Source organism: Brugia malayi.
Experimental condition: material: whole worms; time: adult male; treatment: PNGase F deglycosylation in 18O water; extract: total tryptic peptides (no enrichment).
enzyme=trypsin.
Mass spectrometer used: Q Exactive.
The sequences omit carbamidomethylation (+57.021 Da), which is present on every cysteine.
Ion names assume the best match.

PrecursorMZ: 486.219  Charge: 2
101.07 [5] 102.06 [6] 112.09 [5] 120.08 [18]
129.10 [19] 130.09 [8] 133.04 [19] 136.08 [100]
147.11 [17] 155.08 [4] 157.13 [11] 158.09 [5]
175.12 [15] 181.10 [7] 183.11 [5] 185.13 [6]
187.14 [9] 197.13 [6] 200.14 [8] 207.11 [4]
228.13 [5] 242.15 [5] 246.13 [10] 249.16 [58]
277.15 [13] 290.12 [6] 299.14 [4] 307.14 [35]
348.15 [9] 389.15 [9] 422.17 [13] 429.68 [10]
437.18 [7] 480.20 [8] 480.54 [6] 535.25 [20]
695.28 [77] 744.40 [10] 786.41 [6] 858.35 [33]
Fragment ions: {"y1 +K": 147.11, "y2 +C": 307.14, "y3 +D": 422.17, "y4 +L": 535.25, "y5 +C": 695.28, "y5++": 348.15, "y6 +Y": 858.35, "y6++": 429.68, "b2 +LY": 277.15, "b3 +C": 437.18, "y1-H2O": 129.10, "y1-NH3": 130.09, "y2-NH3": 290.12, "a2": 249.16, "internal-CLD": 389.15, "immonium C(cam)": 133.04, "immonium Y": 136.08}
Top candidate: LYCLDCK
Chance of being right: 99%
Mods: only the fixed ones
Monoisotopic mass: 970.4252 Da
Explained intensity: 73%
Protein match: Succinate--CoA ligase [ADP-forming] subunit beta, mitochondrial (bma-suca-1, A0A0K0JDI4)
Position in protein: 238-244
Order taken from the database: none